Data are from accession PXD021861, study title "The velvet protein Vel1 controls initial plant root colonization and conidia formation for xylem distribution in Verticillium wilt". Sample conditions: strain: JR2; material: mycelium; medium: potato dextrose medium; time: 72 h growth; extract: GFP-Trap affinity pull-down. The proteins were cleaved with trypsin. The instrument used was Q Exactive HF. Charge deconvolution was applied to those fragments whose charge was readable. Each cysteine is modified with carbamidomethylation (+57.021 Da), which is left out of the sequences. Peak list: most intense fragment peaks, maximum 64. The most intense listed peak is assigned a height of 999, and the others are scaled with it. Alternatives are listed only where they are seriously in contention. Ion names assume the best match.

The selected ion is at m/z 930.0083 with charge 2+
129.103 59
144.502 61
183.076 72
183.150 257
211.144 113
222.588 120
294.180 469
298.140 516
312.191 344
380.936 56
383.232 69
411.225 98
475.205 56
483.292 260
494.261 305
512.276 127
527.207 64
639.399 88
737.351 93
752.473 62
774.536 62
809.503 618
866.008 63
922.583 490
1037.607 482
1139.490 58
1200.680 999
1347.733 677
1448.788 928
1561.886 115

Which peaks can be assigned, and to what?
483.292,y5
639.399,y6 +R
752.473,y7 +L
809.503,y8 +G
922.583,y9 +I
1037.607,y10 +D
1200.680,y11 +Y
1347.733,y12 +F
1448.788,y13 +T
1561.886,y14 +I
298.140,b3 +[+42.0106]-SAP
411.225,b4 +I
512.276,b5 +T
129.103,y1-H2O
183.076,b2-H2O
494.261,b5-H2O
383.232,a4
183.150,int(PI-CO)
211.144,int(PI)
294.180,int(PIT-H2O)
312.191,int(PIT)
737.351,int(PITFYD)

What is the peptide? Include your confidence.
1) [+42.0106]-SAPITFYDIGLRPPAAK - 0.99

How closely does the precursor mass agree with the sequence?
Calculated m/z: 930.0067; error: +1.7 ppm.

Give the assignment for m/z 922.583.
The ion y9 accounts for m/z 922.583: the last 9 residues (IGLRPPAAK), charge 1+.

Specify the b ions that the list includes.
b3, b4 and b5.

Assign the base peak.
m/z: 1200.680 | Ion: y11 | Description: the last 11 residues (YDIGLRPPAAK), charge 1+